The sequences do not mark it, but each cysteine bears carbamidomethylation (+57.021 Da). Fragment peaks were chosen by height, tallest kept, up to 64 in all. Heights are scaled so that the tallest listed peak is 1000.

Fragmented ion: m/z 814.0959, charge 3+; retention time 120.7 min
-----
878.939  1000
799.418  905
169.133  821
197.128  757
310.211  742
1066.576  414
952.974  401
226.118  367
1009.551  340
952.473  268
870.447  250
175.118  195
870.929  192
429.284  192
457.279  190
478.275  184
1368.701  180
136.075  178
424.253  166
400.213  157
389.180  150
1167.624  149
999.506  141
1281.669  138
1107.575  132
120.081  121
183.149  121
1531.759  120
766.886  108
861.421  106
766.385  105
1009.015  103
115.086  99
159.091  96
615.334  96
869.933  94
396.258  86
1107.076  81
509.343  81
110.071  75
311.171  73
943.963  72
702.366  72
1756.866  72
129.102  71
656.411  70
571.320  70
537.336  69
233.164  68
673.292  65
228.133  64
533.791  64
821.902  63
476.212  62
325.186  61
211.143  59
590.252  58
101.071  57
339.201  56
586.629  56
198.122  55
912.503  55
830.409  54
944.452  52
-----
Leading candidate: GGIPVLFPQYSNTGPLPSHGFVR
Confidence: high, 99%
Monoisotopic mass: 2439.2699 Da; Mass error: -1.7 ppm; Bond coverage: 18 of 22; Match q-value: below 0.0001; Measured neutral mass: 2439.266 Da; Order not shown by the fragments: G1-I3, G20-V22
Marked peaks: y1 175.118, y4 478.275, y5 615.334, y6 702.366, y7 799.418, y7 2+ 400.213, y8 912.503, y9 1009.551, y10 1066.576, y10 2+ 533.791, y11 1167.624, y12 1281.669, y13 1368.701, y14 1531.759, y14 2+ 766.385, y15 2+ 830.409, y16 1756.866, y16 2+ 878.939, y17 2+ 952.473, y18 2+ 1009.015, y20 2+ 1107.076, b3 228.133, b4 325.186, b5 424.253, b6 537.336, y15-NH3 2+ 821.902, y16-H2O 2+ 869.933, y17-NH3 2+ 943.963, a5 396.258, a6 509.343, internal-PV-CO 169.133, internal-IP-CO 183.149, internal-PV 197.128, internal-PQ-CO 198.122, internal-IP 211.143, internal-PQ 226.118, internal-IPV 310.211, internal-PQY 389.180, internal-PVLF 457.279, internal-PQYS 476.212, internal-PQYSN 590.252, imm. Q 101.071, imm. H 110.071, imm. F 120.081, imm. Y 136.075, y14 2+ isotope 766.886, y17 2+ isotope 952.974, y20 2+ isotope 1107.575

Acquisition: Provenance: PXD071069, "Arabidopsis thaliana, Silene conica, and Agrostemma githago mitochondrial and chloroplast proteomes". Experimental condition: organism: Arabidopsis thaliana; strain: Col-0; material: purified chloroplasts from rosette leaves; time: about 9 weeks after sowing; medium: potting mix, short day (10 h light); extract: PreOmics iST lysis, S-trap tryptic digest. The protease used was trypsin. Acquired on Q Exactive HF with HCD.